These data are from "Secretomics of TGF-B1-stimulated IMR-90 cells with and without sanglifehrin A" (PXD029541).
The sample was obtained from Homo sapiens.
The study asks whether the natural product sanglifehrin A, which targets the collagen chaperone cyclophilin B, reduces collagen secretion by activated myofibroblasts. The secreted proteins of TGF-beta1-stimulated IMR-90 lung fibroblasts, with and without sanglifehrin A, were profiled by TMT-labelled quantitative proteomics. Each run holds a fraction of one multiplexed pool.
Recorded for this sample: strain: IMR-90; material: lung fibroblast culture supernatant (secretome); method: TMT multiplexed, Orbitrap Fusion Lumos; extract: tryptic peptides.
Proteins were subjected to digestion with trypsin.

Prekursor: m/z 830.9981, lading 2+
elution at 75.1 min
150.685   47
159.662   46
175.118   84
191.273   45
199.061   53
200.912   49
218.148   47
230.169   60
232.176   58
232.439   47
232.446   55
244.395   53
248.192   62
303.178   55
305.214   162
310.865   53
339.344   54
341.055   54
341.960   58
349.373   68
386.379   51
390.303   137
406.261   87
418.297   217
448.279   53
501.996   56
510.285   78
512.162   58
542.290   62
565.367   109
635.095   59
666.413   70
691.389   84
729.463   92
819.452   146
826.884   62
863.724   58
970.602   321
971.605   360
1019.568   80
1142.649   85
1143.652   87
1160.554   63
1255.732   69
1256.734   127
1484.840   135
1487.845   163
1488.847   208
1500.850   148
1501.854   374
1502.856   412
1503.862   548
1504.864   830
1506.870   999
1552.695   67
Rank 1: [TMTpro]-TLGDQLSLLLGAR, probability 90%
Mods: a TMTpro tag on the N-terminus
Chemical formula: C67[13C]7H130N18[15N]2O22
Theoretical neutral mass: 1659.9844 Da
Share of listed intensity explained: 22%
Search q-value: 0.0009
Neutral mass: 1659.982 Da
Order taken from the database: G3-D4, G11-A12
Assigned peaks:
m/z 175.118: y1
m/z 303.178: y3
m/z 729.463: y7
m/z 970.602: y9
m/z 1142.649: y11
m/z 1255.732: y12
m/z 406.261: b1
m/z 691.389: b4
m/z 819.452: b5
m/z 1019.568: b7
m/z 305.214: tag ion
m/z 971.605: y9 13C
m/z 1143.652: y11 13C